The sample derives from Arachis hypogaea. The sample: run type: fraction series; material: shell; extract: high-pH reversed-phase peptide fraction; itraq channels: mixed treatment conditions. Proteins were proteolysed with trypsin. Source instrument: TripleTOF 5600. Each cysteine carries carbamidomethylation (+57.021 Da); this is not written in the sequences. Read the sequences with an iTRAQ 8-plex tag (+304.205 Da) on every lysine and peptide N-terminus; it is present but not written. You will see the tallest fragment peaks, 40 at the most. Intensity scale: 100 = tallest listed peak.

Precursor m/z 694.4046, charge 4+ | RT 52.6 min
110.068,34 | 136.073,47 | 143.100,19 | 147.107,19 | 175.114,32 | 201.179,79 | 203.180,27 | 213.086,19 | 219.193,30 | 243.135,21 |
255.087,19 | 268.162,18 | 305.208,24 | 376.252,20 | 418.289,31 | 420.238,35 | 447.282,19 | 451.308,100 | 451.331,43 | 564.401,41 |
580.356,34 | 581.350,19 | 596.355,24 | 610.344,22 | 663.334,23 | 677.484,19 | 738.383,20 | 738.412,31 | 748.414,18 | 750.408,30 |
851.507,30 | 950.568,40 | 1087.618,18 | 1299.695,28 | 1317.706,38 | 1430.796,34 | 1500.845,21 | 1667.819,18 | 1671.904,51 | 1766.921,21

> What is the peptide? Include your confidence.
AAYQLVHTEISPGLLEAIIK
Estimated probability: 99%

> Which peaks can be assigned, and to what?
136.073 [imm Y]; 376.252 [b1]; 447.282 [b2]; 564.401 [y2]; 610.344 [b3]; 677.484 [y3]; 738.412 [b4]; 750.408 [b11-H2O++]; 851.507 [b5]; 950.568 [b6]; 1087.618 [b7]; 1299.695 [b9-H2O]; 1317.706 [b9]; 1430.796 [b10]; 1671.904 [b13]

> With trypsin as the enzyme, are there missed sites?
None present.

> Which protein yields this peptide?
Suppressor of forked domain-containing protein (Ahy_A06g027801, A0A445CPT5), residues 628 to 647; the same sequence is also encoded elsewhere (other genes: 1).

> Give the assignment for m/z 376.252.
m/z 376.252: b1, the first residue (A), charge 1+.